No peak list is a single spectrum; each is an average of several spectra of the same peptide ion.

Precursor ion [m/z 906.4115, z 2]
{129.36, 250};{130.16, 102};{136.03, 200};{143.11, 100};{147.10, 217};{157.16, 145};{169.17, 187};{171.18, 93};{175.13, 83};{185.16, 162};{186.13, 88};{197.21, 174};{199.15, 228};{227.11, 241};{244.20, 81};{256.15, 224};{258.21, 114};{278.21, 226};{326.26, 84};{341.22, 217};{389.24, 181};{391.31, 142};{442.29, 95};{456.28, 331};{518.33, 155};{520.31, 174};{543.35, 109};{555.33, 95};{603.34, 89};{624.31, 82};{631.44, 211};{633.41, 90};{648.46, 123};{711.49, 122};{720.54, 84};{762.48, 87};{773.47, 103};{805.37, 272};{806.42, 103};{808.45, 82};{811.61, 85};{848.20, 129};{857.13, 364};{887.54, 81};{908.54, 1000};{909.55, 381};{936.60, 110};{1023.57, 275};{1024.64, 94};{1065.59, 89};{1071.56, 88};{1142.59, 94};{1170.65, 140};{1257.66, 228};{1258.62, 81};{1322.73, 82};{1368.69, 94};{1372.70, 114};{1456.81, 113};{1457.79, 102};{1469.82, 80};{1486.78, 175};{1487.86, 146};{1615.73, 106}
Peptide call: VPENDSFDPYQELMK
Estimated confidence: high, 99%
Close rivals: nothing close
PTMs: none | Calculated monoisotopic mass: 1810.8084 Da | Residues the ladder does not order: none
Assigned peaks: 908.54 y7 | 909.55 y7 M+1 | 857.13 y14²⁺ | 1023.57 y8 | 1257.66 y10 | 278.21 y2 | 147.10 y1 | 631.44 y5-NH3 | 136.03 Y immonium | 169.17 a2 | 1486.78 y12 | 520.31 y4 | 197.21 b2 | 1487.86 y12 M+1 | 391.31 y3 | 1170.65 y9 | 648.46 y5 | 1372.70 y11 | 1615.73 y13 | 555.33 b5 | 1024.64 y8 M+1 | 811.61 y6 | 326.26 b3 | 624.31 b6-H2O | 808.45 y13²⁺ | 1258.62 y10 M+1

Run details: The sample under study is from Zea mays. How were the ions fragmented? By HCD. Fragment masses are of low resolution, good to about 0.5 m/z.